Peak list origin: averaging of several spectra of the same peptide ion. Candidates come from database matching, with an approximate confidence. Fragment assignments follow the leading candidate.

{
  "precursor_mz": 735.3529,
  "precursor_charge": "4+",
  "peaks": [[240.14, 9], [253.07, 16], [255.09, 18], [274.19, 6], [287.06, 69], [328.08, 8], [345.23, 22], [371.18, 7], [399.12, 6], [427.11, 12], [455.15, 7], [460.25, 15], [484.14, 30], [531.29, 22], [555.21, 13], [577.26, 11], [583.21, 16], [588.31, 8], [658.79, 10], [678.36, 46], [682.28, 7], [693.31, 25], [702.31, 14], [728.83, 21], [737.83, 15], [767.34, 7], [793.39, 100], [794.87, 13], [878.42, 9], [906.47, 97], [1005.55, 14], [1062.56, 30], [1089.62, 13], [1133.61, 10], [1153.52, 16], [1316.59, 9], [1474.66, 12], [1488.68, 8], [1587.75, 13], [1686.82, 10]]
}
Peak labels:
y2 +VR	274.19
y3 +A	345.23
y4 +D	460.25
y5 +A	531.29
y6 +F	678.36
y7 +D	793.39
y8 +I	906.47
y9 +V	1005.55
y10 +G	1062.56
y11 +A	1133.61
b3 +APA	240.14
b4 +M	371.18
Candidate: APAMM[Oxidation]AGHSLGEYSALVCAGVIDFADAVR
Confidence: likely, 80%
Other possibilities: APAM[Oxidation]MAGHSLGEYSALVCAGVIDFADAVR (long shot, 10%)
Species: Escherichia coli

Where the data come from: The biological material was derived from Escherichia coli. The fragments were produced by HCD.